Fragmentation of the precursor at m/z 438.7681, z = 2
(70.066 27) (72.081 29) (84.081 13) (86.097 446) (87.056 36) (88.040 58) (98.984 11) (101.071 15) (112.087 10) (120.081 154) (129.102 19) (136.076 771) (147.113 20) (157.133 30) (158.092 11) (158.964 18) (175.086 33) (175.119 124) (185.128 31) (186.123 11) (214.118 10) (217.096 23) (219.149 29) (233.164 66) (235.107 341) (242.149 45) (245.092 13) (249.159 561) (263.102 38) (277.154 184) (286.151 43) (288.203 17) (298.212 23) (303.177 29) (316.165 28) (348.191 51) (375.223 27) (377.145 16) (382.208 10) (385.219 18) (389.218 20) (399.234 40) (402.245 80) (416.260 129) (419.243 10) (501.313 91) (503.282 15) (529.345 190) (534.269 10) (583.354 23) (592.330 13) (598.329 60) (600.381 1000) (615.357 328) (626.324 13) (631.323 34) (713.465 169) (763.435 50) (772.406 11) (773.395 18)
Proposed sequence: YLALLQR
Reliability: very strong
Modifications: none; Molecular formula: C41H69N11O10; Calculated monoisotopic mass: 875.5229 Da; Share of listed intensity explained: 68%; Backbone bonds with an ion: 6 of 6; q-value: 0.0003; Protein match: ABC uptake transporter, substrate-binding protein (mntA, A0A060HRB6); Protein positions: 188-194; Species: Nitrososphaera viennensis
Fragment annotation:
600.381	y5
136.076	immonium Y
249.159	a2
86.097	immonium L/I
529.345	y4
277.154	b2
713.465	y6
416.260	y3
175.119	y1
348.191	b3
242.149	internal-LQ
286.151	y2-NH3
399.234	y3-NH3
185.128	internal-LA
157.133	internal-LA-CO
303.177	y2
298.212	internal-LAL
583.354	y5-NH3
101.071	immonium Q
158.092	y1-NH3
112.087	immonium R-NH3

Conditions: The material is from Nitrososphaera viennensis EN76. Proteins were cut into peptides with trypsin. Data acquired on Q Exactive HF. Fragments with a clear isotope pattern were recalculated as singly charged ions.